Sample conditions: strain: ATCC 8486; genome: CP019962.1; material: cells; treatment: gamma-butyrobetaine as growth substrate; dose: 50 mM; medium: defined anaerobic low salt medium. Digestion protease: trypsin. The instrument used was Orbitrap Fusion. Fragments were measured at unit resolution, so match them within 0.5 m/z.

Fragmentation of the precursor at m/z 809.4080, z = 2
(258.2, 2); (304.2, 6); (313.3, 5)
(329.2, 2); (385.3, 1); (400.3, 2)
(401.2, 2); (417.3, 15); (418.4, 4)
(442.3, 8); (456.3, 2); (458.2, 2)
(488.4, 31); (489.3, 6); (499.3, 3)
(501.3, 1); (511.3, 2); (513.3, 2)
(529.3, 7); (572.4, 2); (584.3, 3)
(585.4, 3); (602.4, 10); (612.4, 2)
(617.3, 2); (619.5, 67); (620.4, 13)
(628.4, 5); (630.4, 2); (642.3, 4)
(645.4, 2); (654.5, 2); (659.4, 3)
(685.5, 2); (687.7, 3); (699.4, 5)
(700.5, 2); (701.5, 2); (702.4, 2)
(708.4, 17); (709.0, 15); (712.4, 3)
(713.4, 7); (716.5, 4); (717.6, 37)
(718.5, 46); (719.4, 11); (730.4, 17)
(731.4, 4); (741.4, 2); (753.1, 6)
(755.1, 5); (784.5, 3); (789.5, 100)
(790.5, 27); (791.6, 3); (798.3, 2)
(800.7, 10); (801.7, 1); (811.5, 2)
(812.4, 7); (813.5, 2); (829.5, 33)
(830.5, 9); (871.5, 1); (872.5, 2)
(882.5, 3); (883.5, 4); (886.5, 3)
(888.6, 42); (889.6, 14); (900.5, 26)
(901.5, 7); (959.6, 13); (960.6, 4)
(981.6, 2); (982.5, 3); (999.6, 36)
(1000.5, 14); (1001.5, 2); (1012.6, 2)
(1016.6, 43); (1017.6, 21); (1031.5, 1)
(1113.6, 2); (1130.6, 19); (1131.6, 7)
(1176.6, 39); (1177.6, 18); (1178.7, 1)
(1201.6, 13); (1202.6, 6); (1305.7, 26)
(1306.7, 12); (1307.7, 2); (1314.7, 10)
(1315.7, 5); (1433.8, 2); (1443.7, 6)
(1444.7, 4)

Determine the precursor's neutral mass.
Subtract 1.00728 from the m/z and multiply the result by 2: 1616.801 Da.

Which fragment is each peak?
y2 +ER 304.2, y3 +L 417.3, y4 +A 488.4, y5 +M 619.5, y6 +V 718.5, y7 +A 789.5, y8 +V 888.6, y9 +A 959.6, y10 +G 1016.6, y11 +C[Carbamidomethyl] 1176.6, y12 +E 1305.7, y13++ +Q 717.6, y14++ +A 753.1, b3 +IAQ 313.3, b4 +E 442.3, b6 +C[Carbamidomethyl]G 659.4, b7 +A 730.4, b8 +V 829.5, b9 +A 900.5, b10 +V 999.6, b11 +M 1130.6, b12 +A 1201.6, b13 +L 1314.7, b14 +E 1443.7, y3-NH3 400.3, y6-NH3 701.5, y13-H2O++ 708.4, b5-H2O 584.3, b5-NH3 585.4, b6-NH3 642.3, b7-H2O 712.4, b7-NH3 713.4, b8-H2O 811.5, b8-NH3 812.4, b9-H2O 882.5, b9-NH3 883.5, b10-H2O 981.6, b10-NH3 982.5, b11-NH3 1113.6, b5 or y5-NH3 602.4, precursor-H2O++ 800.7, y3 M+1 418.4, y4 M+1 489.3, y5 M+1 620.4, y6 M+1 719.4, b7 M+1 731.4, y7 M+1 790.5, b8-NH3 M+1 813.5, b8 M+1 830.5, y8 M+1 889.6, b9 M+1 901.5, y9 M+1 960.6, b10 M+1 1000.5, y10 M+1 1017.6, b11 M+1 1131.6, y11 M+1 1177.6, b12 M+1 1202.6, y12 M+1 1306.7, b13 M+1 1315.7, b14 M+1 1444.7

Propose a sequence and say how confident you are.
{"IAQEC[Carbamidomethyl]GAVAVMALER": "confident, 99%"}

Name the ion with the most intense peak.
Ion y7 is the peak at m/z 789.5: the last 7 residues (AVMALER), charge 1+.

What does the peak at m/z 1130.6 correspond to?
m/z 1130.6 is labelled b11, which refers to the first 11 residues (IAQECGAVAVM), charge 1+.

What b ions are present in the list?
b3, b4, b6, b7, b8, b9, b10, b11, b12, b13 and b14.

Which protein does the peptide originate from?
Pyridoxal 5'-phosphate synthase subunit PdxS (pdxS, A0ABT5UWK1), residues 29 to 43.